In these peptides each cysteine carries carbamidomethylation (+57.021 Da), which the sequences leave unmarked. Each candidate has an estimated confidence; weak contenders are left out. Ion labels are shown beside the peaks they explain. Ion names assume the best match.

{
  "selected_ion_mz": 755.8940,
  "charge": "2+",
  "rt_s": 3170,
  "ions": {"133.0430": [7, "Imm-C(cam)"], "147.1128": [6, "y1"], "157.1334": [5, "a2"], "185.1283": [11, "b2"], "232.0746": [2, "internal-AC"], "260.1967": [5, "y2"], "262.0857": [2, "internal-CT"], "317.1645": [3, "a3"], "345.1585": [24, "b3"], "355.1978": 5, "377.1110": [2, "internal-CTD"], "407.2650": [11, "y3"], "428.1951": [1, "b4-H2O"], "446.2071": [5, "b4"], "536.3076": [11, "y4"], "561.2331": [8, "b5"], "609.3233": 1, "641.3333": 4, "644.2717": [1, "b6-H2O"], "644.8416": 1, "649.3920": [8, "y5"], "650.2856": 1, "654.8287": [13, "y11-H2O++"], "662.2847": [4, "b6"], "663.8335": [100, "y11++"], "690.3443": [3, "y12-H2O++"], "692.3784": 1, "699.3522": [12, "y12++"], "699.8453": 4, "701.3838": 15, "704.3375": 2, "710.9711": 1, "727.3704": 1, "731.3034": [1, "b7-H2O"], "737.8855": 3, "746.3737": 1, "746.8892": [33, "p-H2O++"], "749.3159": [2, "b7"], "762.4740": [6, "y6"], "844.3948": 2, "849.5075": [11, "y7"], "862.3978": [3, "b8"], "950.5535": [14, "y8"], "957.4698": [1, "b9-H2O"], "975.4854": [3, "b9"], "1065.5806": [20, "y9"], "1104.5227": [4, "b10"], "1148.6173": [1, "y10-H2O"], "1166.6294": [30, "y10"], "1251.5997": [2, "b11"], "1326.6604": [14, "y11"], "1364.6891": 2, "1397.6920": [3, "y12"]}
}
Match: LACTDTSLLEFLK (very high, 99%)
Modifications: only the fixed ones; Chemical formula: C67H111N15O22S; Precursor mass error: -0.9 ppm; Share of listed intensity explained: 89%; Observed mass: 1509.773 Da

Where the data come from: Sample conditions: run type: standard. The fragments were produced by HCD. These are synthetic peptides, not a digest.